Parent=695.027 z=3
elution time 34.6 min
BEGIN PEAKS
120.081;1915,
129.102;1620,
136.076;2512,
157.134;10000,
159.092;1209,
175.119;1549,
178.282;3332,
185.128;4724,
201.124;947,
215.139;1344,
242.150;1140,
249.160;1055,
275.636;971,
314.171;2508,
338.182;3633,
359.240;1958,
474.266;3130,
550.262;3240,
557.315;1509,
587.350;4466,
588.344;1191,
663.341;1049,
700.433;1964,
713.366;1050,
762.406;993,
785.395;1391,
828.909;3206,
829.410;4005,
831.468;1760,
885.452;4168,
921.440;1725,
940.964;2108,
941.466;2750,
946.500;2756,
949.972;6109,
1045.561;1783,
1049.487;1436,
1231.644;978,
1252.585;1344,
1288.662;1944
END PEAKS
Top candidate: AIEISGSHGWVDMLIDIAR (prob. 0.99)
Mods: none; Matched intensity: 70%; Bond coverage: 15 of 18; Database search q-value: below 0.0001; Protein match: Intraflagellar transport protein 122 homolog (Ift122, Q6NWV3); Precursor neutral mass: 2082.059 Da; Order taken from the database: A1-I2, G6-S7, I17-A18
Fragment assignments:
157.134 a(2)
159.092 imm. W
175.119 y(1)
185.128 b(2)
201.124 int IS
314.171 b(3)
359.240 y(3)
474.266 y(4)
587.350 y(5)
700.433 y(6)
713.366 y(12)++
785.395 y(14)++
828.909 y(15)++
829.410 y(15)++ iso1
831.468 y(7)
885.452 y(16)++
940.964 y(17)-H2O++
941.466 y(17)-NH3++
946.500 y(8)
949.972 y(17)++
1045.561 y(9)
1231.644 y(10)
1252.585 b(12)
1288.662 y(11)

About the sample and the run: Sampled organism(s): Mus musculus. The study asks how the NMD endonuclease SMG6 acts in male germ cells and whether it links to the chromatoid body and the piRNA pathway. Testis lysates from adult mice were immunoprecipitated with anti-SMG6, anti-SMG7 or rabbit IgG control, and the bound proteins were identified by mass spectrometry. Sample details: material: chromatoid body from testis; genotype: Smg6 germ-cell conditional knockout (Ngn3-Cre); extract: DDX4 immunoprecipitation (chromatoid body isolation). Cleavage enzyme: trypsin. Data were collected with HCD fragmentation on LTQ Orbitrap Elite.